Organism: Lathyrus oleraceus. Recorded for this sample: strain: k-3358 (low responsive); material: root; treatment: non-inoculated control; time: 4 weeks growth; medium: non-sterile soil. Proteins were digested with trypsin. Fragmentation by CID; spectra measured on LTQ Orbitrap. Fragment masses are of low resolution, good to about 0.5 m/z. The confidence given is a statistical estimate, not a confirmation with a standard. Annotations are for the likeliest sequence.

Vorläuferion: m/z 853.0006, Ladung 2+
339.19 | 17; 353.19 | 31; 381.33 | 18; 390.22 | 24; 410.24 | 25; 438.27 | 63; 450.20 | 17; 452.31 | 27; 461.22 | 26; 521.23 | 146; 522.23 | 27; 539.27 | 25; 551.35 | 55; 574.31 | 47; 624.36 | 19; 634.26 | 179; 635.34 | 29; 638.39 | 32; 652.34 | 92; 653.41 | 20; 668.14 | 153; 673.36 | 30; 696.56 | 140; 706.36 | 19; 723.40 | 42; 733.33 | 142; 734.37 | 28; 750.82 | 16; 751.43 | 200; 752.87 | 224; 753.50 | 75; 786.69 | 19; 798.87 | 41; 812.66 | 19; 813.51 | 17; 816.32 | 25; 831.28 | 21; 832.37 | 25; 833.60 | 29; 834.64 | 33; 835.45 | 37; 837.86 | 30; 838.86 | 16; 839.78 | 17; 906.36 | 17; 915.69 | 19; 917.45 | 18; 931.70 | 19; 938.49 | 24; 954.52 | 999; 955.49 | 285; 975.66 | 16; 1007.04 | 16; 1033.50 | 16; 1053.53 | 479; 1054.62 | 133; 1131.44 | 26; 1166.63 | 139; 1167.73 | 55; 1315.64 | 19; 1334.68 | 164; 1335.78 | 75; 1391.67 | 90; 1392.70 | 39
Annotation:
390.22	y(4)
461.22	y(5)
574.31	y(6)
673.36	y(7)
954.52	y(10)
1053.53	y(11)
1166.63	y(12)
1334.68	y(14)
668.14	y(14)^2
1391.67	y(15)
696.56	y(15)^2
752.87	y(16)^2
539.27	b(6)
652.34	b(7)
751.43	b(8)
353.19	b(4)-18
450.20	b(5)-18
521.23	b(6)-18
634.26	b(7)-18
733.33	b(8)-18
723.40	a(8)
635.34	b(7)-18 13C
653.41	b(7) 13C
955.49	y(10) 13C
1054.62	y(11) 13C
1167.73	y(12) 13C
1335.78	y(14) 13C
1392.70	y(15) 13C
Top hit: EAIGPALVPALVLAGEGK
Reliability: confident, 99%
Modified residues: none; Molecular formula: C78H133N19O23; Theoretical neutral mass: 1703.9822 Da; Precursor error: +2.6 ppm; Matched intensity: 81%; Backbone bonds with an ion: 10 of 17; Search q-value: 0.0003; Protein's organism: Pisum sativum